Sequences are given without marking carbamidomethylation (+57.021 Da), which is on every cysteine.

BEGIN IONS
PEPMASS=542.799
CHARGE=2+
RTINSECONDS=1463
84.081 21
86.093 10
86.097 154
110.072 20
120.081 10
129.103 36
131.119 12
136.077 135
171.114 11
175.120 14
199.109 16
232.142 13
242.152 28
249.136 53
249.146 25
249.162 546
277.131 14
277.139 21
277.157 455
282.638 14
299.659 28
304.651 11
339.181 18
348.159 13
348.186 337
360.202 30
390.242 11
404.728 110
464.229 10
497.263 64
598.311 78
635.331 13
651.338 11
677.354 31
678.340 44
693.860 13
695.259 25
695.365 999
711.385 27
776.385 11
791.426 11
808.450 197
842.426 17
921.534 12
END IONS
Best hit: YIIPTHQGR - confident, 99%
PTMs: none
Molecular formula: C49H77N15O13
Share of listed intensity explained: 91%
Cleavages seen: 8 of 8
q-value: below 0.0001
Ions assigned: 86.097 = imm L/I, 110.072 = imm H, 136.077 = imm Y, 171.114 = internal PT-CO, 175.120 = y1, 199.109 = internal PT, 232.142 = y2, 249.136 = y4++, 249.162 = a2, 277.157 = b2, 299.659 = y5++, 339.181 = y6-H2O++, 348.186 = y6++, 360.202 = y3, 390.242 = b3, 404.728 = y7++, 464.229 = internal PTHQ, 497.263 = y4, 598.311 = y5, 677.354 = y6-H2O, 678.340 = y6-NH3, 695.365 = y6, 791.426 = y7-NH3, 808.450 = y7, 921.534 = y8

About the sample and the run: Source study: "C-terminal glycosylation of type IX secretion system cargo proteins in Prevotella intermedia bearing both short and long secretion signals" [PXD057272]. The sample was prepared from Prevotella intermedia ATCC 25611 = DSM 20706. Sample conditions: strain: ATCC 25611; medium: brain-heart infusion and tryptic soy broth with hemin, vitamin K and cysteine; time: 24 h growth. The peptides come from proteins digested with trypsin. Acquisition was done on Orbitrap Fusion Lumos.